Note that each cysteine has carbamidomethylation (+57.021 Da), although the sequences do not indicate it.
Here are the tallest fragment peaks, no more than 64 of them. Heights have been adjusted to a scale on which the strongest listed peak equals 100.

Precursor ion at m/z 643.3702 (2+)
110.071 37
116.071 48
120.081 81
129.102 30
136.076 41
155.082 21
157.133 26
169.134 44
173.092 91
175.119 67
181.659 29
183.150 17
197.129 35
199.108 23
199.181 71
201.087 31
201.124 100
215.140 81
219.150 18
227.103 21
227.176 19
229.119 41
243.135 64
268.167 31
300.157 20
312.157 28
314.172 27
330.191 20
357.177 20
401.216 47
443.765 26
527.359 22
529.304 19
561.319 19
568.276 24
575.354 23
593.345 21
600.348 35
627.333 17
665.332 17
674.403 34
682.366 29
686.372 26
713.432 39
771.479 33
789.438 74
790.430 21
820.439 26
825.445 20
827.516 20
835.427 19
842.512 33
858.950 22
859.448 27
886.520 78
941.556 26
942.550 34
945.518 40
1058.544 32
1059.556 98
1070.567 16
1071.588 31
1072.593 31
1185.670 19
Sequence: LINGVDLAAMLR, probability 0.99
Chemical formula: C56H100N16O16S
Intensity explained: 19%
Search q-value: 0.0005
Protein match: Serine/threonine-protein kinase PknE (pknE, P9WI77)
Residues: 95-106
Protein's organism: Mycobacterium tuberculosis
Precursor neutral mass: 1284.726 Da
Assigned peaks: 175.119 y1, 561.319 y5, 674.403 y6, 789.438 y7, 945.518 y9, 1059.556 y10, 227.176 b2, 199.181 a2
Further peaks fit a co-eluting peptide: IEAEIADLEDILAKPER, charge 3, m/z 642.35; its peaks: 243.135 b2, 314.172 b3, 401.216 y3, 600.348 y5, 627.333 b6, 713.432 y6

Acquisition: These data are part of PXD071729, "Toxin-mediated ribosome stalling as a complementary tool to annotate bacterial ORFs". The specimen is from Mycobacterium tuberculosis H37Rv. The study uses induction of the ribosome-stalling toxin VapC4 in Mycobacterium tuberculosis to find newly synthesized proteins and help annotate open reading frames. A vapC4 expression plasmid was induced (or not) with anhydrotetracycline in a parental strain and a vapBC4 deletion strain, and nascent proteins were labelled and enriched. For digestion, trypsin was used. Spectra from Orbitrap Eclipse.